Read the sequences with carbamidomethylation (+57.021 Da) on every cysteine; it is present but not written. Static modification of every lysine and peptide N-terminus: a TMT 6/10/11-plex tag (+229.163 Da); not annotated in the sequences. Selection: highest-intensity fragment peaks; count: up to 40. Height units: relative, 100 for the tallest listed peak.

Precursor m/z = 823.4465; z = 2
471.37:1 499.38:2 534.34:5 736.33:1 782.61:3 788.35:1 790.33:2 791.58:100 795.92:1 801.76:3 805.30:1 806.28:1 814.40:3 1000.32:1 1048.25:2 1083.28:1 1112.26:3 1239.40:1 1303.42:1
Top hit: LGVM[+15.9949]TYSDTGK (prob. 90%)
Modifications: oxidation on M4; Formula: C66[13C]8H122N14[15N]2O23S; Explained intensity: 8%; From protein: ATP-dependent zinc metalloprotease YME1L1 (YME1L1, Q96TA2); Taxon: Homo sapiens; Neutral mass: 1644.878 Da; Order not shown by the fragments: L1-D8, T9-K11
Explained peaks:
  534.34 y3
  814.40 p-H2O++
  1112.26 b8

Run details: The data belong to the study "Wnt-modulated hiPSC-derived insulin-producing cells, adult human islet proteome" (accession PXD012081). Sampled organism(s): Homo sapiens. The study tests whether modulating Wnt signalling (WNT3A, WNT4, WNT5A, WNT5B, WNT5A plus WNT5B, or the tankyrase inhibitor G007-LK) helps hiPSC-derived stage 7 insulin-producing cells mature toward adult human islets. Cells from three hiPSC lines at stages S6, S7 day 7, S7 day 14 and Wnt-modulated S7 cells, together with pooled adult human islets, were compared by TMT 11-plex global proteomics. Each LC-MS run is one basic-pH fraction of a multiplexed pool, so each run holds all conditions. Sample conditions: run type: fraction series; material: hiPSC-derived pancreatic endocrine cells and adult pancreatic islets (mixed in TMT pool); extract: basic pH reversed-phase peptide fraction. The protein sample was treated with trypsin for digestion. The measurements used Orbitrap Fusion as the mass spectrometer and CID for fragmentation. Expect fragment mass errors of up to 0.5 m/z.